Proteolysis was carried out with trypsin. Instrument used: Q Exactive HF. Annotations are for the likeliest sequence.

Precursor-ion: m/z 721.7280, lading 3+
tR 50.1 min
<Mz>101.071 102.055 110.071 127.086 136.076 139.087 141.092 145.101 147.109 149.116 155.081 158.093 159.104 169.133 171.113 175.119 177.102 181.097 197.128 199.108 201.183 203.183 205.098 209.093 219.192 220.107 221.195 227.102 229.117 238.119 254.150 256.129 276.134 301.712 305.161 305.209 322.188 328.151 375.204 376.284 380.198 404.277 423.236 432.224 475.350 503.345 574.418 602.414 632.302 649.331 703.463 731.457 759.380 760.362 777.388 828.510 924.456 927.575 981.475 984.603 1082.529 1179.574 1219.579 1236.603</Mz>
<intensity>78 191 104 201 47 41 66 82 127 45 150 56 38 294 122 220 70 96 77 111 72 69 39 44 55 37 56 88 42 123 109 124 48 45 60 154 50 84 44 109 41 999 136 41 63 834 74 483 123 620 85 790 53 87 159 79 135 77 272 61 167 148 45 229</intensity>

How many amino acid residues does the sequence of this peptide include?
The peptide has 17 residues.

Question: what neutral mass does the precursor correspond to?
2162.162 Da, i.e. (m/z − 1.00728) × 3.

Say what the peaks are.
{"y1 +R": 175.119, "y2 +F": 322.188, "y3 +T": 423.236, "y5 +PE": 649.331, "y6 +Q": 777.388, "y7 +F": 924.456, "y8 +G": 981.475, "y9 +T": 1082.529, "y10 +P": 1179.574, "y11 +G": 1236.603, "b1 +(itraq8)-V": 404.277, "b2 +V": 503.345, "b3 +V": 602.414, "b4 +E": 731.457, "b5 +P": 828.510, "b6 +V": 927.575, "b7 +G": 984.603, "y1-NH3": 158.093, "y2-NH3": 305.161, "y5-NH3": 632.302, "y6-H2O": 759.380, "y6-NH3": 760.362, "y6-H2O++": 380.198, "y11-NH3": 1219.579, "a1": 376.284, "a2": 475.350, "a3": 574.418, "a4": 703.463, "int GP-CO": 127.086, "int GP": 155.081, "int PV-CO": 169.133, "int PT-CO": 171.113, "int GF-CO": 177.102, "int PT-H2O": 181.097, "int PV": 197.128, "int PT": 199.108, "int GF": 205.098, "int EP-H2O": 209.093, "int EP": 227.102, "int VE": 229.117, "int GPT-H2O": 238.119, "int PVG": 254.150, "int GPT": 256.129, "int FQ": 276.134, "int PET": 328.151, "immonium Q": 101.071, "immonium E": 102.055}

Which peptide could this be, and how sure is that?
(itraq8)-VVVEPVGPTGFQPETFR
Chance of being right: 99%

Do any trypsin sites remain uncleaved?
Missed cleavages: none.

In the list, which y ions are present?
y1, y2, y3, y5, y6, y7, y8, y9, y10 and y11.

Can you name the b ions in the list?
b1, b2, b3, b4, b5, b6 and b7.